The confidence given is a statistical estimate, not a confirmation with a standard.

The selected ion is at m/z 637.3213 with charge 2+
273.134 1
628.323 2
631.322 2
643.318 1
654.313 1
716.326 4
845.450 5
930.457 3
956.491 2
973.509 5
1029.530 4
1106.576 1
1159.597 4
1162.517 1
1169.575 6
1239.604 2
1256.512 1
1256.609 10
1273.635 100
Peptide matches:
1. NWQK(+86.04)EAFHK | 0.40
2. none of these | 0.60
Matched peaks: 631.322 (y5); 845.450 (y6 +K(+86.04)); 973.509 (y7 +Q); 1159.597 (y8 +W); 643.318 (b4); 956.491 (y7-NH3); 273.134 (a2); 1273.635 (p)

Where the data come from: Species of origin: Mus musculus. Recorded for this sample: material: kidney. The enzyme used for digestion was trypsin. What were the spectra measured on? timsTOF Pro. Multiply charged fragments may be listed at their singly charged m/z, since the data were charge-deconvoluted.